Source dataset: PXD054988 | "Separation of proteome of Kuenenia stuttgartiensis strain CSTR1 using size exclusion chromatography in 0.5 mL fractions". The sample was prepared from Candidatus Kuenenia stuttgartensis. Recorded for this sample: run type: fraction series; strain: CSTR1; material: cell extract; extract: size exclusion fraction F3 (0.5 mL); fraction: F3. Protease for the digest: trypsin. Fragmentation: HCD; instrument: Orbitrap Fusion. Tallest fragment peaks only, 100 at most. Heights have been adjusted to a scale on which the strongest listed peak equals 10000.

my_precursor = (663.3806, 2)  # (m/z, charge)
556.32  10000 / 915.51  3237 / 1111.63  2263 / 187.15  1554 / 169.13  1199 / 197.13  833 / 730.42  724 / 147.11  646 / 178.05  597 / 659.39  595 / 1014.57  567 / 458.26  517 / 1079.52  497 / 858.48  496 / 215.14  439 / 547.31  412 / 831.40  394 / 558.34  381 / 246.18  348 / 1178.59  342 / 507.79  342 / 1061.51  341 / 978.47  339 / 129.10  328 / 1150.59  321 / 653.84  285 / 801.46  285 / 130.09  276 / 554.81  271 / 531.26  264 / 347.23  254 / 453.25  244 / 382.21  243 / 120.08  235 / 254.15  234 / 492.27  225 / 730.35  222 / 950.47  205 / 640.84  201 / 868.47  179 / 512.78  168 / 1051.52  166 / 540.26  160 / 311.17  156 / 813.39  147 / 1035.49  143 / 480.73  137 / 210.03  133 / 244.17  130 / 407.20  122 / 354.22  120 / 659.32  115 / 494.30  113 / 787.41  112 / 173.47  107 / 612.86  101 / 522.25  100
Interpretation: TIPVGGAATGTRPK
Conf.: very strong
Close rivals: none
Elemental formula: C57H100N18O18
Calculated monoisotopic mass: 1324.7463 Da
Mass error: +0.3 ppm
Explained intensity: 74%
Bonds covered: 11 of 13
Precursor neutral mass: 1324.747 Da
Termini: one end was not made by the enzyme
Residues the ladder does not order: G10-R12
Peak identities:
556.32,y12++
915.51,y10+
1111.63,y12+
187.15,a2+
197.13,b2-H2O+
730.42,y7+
147.11,y1+
659.39,y6+
1014.57,y11+
458.26,y10++
858.48,y9+
215.14,b2+
547.31,y12-H2O++
558.34,y5+
507.79,y11++
129.10,y1-H2O+
801.46,y8+
130.09,y1-NH3+
453.25,int. PVGGAA
382.21,int. PVGGA
254.15,int. PVG
311.17,int. PVGG
244.17,y2+
612.86,y13++